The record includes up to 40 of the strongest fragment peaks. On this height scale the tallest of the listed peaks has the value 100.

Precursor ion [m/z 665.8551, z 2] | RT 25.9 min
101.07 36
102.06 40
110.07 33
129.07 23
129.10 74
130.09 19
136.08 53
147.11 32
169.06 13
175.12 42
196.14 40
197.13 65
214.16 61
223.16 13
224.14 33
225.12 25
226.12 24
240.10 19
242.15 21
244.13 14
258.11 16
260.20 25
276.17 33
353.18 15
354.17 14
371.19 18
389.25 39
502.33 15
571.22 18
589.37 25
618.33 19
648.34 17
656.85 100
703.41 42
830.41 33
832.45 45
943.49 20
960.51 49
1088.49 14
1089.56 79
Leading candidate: QLEQENSLLTR, probability 99%
Mods: none; Molecular formula: C55H95N17O21; Monoisotopic mass: 1329.6888 Da; Explained intensity: 60%; Cleavages seen: 9 of 10; Observed mass: 1329.696 Da; Order not fixed by the main ion series: Q1-L2
Labelled peaks: precursor-H2O^2+ = 656.85, y9 = 1089.56, a2 = 214.16, y8 = 960.51, y7 = 832.45, y1 = 175.12, y6 = 703.41, imm E = 102.06, y3 = 389.25, a1 = 101.07, y2 = 276.17, b2-H2O = 224.14, y5 = 589.37, b2-NH3 = 225.12, b2 = 242.15, y8-NH3 = 943.49, internal-EQ-H2O = 240.10, b3 = 371.19, internal-EQ = 258.11, b3-H2O = 353.18, y4 = 502.33, b3-NH3 = 354.17

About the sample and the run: Proteolysis: trypsin. Instrument for these spectra: Q Exactive HF.